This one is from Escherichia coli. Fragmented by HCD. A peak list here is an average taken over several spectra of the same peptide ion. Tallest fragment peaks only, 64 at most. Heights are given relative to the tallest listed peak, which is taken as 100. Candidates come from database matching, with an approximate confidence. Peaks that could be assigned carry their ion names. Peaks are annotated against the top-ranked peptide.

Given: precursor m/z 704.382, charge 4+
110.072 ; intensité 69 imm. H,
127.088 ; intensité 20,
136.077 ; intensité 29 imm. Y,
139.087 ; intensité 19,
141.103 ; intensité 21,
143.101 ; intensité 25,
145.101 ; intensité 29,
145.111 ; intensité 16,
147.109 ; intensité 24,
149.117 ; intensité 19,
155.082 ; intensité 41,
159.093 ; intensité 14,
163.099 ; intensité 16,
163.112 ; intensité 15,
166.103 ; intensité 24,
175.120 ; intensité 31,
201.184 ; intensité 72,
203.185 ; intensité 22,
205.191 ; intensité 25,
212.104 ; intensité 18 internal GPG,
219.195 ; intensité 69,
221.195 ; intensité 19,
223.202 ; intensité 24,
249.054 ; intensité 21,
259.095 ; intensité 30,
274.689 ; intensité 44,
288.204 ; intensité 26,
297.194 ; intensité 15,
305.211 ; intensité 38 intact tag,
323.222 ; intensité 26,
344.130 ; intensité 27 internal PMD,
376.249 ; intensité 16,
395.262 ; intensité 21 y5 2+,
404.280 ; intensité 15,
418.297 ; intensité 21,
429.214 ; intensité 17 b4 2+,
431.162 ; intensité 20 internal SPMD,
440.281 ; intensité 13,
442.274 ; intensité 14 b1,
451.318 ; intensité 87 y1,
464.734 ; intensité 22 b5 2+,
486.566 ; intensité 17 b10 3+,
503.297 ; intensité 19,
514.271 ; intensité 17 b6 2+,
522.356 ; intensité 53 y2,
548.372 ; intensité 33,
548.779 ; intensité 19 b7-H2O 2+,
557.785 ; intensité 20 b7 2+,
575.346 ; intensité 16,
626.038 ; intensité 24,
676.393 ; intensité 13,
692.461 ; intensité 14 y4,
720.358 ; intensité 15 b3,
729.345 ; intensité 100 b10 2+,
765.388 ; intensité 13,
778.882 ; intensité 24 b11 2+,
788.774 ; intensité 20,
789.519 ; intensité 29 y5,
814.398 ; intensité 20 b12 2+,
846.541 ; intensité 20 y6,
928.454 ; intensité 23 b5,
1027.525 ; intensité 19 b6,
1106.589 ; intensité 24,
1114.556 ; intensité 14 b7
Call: [+304.2054]-HYDHAVSPMDVALDIGPGLAK[+304.2054]
Probability correct: 99%
Also possible: none found
Explained intensity: 45%
Backbone bonds with an ion: 14 of 20
Protein: Threonine--tRNA ligase (thrS, P0A8M3)
Taxon: Escherichia coli
Order not shown by the fragments: Y2-D3, P8-D10, L13-I15, G18-L19